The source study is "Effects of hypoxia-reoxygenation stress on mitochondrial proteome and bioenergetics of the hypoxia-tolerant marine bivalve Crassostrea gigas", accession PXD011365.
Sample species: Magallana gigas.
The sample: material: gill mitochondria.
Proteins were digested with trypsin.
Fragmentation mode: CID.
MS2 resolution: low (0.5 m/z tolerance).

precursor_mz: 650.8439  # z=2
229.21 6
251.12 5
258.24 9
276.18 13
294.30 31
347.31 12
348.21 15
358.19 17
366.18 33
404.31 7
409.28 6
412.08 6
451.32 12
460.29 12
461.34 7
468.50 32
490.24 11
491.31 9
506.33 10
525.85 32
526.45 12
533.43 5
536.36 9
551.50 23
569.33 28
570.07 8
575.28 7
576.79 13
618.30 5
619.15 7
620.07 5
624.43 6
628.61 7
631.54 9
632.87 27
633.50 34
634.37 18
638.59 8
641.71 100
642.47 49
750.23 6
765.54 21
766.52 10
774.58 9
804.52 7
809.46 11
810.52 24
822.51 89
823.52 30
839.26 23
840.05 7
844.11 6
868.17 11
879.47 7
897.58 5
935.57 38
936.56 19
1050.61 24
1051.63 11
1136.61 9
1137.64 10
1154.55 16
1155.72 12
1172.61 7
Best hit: YSDLGLTFKEK
Confidence: confident
Next best: none
Matched intensity: 56%
Peak assignments:
229.21 6 <n/a>
251.12 5 <b2>
258.24 9 <y2-H2O>
276.18 13 <y2>
294.30 31 <n/a>
347.31 12 <n/a>
348.21 15 <b3-H2O>
358.19 17 <n/a>
366.18 33 <b3>
404.31 7 <y3>
409.28 6 <n/a>
412.08 6 <n/a>
451.32 12 <a4>
460.29 12 <n/a>
461.34 7 <n/a>
468.50 32 <y8++>
490.24 11 <n/a>
491.31 9 <n/a>
506.33 10 <n/a>
525.85 32 <y9++>
526.45 12 <n/a>
533.43 5 <y4-H2O>
536.36 9 <b5>
551.50 23 <y4>
569.33 28 <n/a>
570.07 8 <n/a>
575.28 7 <n/a>
576.79 13 <n/a>
618.30 5 <n/a>
619.15 7 <n/a>
620.07 5 <n/a>
624.43 6 <n/a>
628.61 7 <n/a>
631.54 9 <n/a>
632.87 27 <n/a>
633.50 34 <n/a>
634.37 18 <n/a>
638.59 8 <n/a>
641.71 100 <precursor-H2O++>
642.47 49 <n/a>
750.23 6 <n/a>
765.54 21 <y6>
766.52 10 <y6 M+1>
774.58 9 <n/a>
804.52 7 <y7-H2O>
809.46 11 <n/a>
810.52 24 <n/a>
822.51 89 <y7>
823.52 30 <y7 M+1>
839.26 23 <n/a>
840.05 7 <n/a>
844.11 6 <n/a>
868.17 11 <n/a>
879.47 7 <b8-H2O>
897.58 5 <b8>
935.57 38 <y8>
936.56 19 <y8 M+1>
1050.61 24 <y9>
1051.63 11 <y9 M+1>
1136.61 9 <b10-H2O>
1137.64 10 <y10>
1154.55 16 <b10>
1155.72 12 <b10 M+1>
1172.61 7 <n/a>